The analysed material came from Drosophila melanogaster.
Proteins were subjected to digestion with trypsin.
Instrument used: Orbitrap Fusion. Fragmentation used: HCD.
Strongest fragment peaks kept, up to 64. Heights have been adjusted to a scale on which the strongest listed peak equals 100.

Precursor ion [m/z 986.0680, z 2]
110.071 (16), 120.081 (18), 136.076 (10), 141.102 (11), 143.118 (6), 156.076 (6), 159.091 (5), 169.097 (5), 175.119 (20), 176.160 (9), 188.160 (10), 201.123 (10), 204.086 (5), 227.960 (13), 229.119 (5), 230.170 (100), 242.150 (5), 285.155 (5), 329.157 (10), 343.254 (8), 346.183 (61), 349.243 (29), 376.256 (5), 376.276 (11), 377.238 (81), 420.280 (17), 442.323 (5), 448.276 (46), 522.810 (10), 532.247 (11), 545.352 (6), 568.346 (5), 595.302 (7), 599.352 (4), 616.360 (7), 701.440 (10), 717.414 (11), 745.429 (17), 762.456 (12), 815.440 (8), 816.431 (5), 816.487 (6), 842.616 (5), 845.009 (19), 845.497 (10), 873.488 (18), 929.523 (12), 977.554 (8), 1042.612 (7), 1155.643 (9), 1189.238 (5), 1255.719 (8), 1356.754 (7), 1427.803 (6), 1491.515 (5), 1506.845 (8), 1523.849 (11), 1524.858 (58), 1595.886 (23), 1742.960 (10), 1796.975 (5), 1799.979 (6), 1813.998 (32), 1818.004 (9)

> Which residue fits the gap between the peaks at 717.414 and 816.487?
The match is valine (V): gap 99.073, residue mass 99.068.

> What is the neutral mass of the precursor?
Using (m/z − 1.00728) × 2, the mass is 1970.121 Da.

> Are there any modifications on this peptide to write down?
Yes, list a TMT 6/10/11-plex tag on the N-terminus.

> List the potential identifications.
[TMT6plex]-FAPATVNLLGLLADNGR
Estimated probability: 0.99
Could also be: none

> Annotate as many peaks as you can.
175.119 [y1] | 346.183 [y3] | 532.247 [y5] | 815.440 [y8] | 1155.643 [y11] | 1523.849 [y15] | 377.238 [b1] | 448.276 [b2] | 616.360 [b4] | 717.414 [b5] | 816.487 [b6] | 329.157 [y3-NH3] | 1506.845 [y15-NH3] | 349.243 [a1] | 420.280 [a2] | 977.554 [parent-NH3^2] | 120.081 [imm(F)] | 230.170 [whole tag]

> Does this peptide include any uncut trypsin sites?
It has none.

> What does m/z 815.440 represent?
The peak at m/z 815.440 is y8: the last 8 residues (GLLADNGR), charge 1+.

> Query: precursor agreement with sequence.
+3.2 ppm, based on a calculated m/z of 986.0649.